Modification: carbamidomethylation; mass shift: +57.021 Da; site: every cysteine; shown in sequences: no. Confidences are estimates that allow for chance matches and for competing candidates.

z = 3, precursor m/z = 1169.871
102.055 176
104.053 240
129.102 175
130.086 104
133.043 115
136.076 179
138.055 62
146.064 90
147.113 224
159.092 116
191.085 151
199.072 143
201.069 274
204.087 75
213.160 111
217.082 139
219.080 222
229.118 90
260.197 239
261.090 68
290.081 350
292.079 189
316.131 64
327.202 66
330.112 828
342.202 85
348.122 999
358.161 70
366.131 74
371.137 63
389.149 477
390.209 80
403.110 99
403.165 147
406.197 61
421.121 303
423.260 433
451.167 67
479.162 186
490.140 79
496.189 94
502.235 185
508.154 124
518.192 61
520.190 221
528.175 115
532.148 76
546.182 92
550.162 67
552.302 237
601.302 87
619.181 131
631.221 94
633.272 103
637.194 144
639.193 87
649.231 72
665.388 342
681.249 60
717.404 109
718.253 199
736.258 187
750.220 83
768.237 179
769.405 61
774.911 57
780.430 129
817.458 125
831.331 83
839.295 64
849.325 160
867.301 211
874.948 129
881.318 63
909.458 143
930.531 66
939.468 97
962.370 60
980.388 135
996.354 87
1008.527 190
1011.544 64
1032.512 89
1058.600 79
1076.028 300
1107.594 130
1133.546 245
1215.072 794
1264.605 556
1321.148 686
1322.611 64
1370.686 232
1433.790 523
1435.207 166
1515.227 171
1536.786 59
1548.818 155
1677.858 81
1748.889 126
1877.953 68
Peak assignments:
* 147.113 = y1 +K
* 260.197 = y2 +L
* 423.260 = y3 +Y
* 552.302 = y4 +E
* 665.388 = y5 +I
* 909.458 = y7 +ED
* 1008.527 = y8 +V
* 1107.594 = y9 +V
* 1433.790 = y12 +PTK
* 717.404 = y12(2+)
* 1548.818 = y13 +D
* 774.911 = y13(2+)
* 1677.858 = y14 +E
* 1748.889 = y15 +A
* 874.948 = y15(2+)
* 1877.953 = y16 +E
* 939.468 = y16(2+)
* 1032.512 = y17(2+) +W
* 1076.028 = y18(2+) +S
* 1133.546 = y19(2+) +D
* 1215.072 = y20(2+) +Y
* 1264.605 = y21(2+) +V
* 1321.148 = y22(2+) +L
* 1370.686 = y23(2+) +V
* 1435.207 = y24(2+) +E
* 1515.227 = y25(2+) +C
* 219.080 = b2 +MS
* 348.122 = b3 +E
* 479.162 = b4 +M
* 639.193 = b5 +C
* 768.237 = b6 +E
* 867.301 = b7 +V
* 980.388 = b8 +L
* 129.102 = y1-H2O
* 130.086 = y1-NH3
* 201.069 = b2-H2O
* 330.112 = b3-H2O
* 750.220 = b6-H2O
* 962.370 = b8-H2O
* 191.085 = a2
* 451.167 = a4
* 199.072 = int SE-H2O
* 213.160 = int VL
* 217.082 = int SE
* 229.118 = int EV
* 261.090 = int EM
* 290.081 = int CE
* 292.079 = int MC
* 316.131 = int WE
* 327.202 = int PTK
* 342.202 = int EVL
* 358.161 = int EDI
* 366.131 = int YDS
* 371.137 = int CEV-H2O
* 389.149 = int CEV
* 403.110 = int EMC-H2O
* 406.197 = int IEY
* 421.121 = int EMC
* 502.235 = int CEVL
* 508.154 = int SEMC
* 520.190 = int MCEV
* 550.162 = int EMCE
* 102.055 = Imm-E
* 104.053 = Imm-M
* 133.043 = Imm-C(cam)
* 136.076 = Imm-Y
* 159.092 = Imm-W
Putative peptide: MSEMCEVLVYDSWEAEDPTKVVEDIEYLK
Probability: 99%
Chemical formula: C154H235N33O54S3 | Backbone bonds with an ion: 24 of 28 | Protein: NADH dehydrogenase [ubiquinone] 1 alpha subcomplex subunit 10, mitochondrial (Ndufa10, Q99LC3) | Taxon: Mus musculus | Observed mass: 3506.591 Da | Stretches of unproven order: M1-S2, P18-K20, E23-D24

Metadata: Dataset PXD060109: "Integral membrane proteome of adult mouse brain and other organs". Sample: Mus musculus. The sample: genotype: wild type; material: skeletal muscle; extract: integral membrane fraction (carbonate-extracted); time: adult. Digest: trypsin.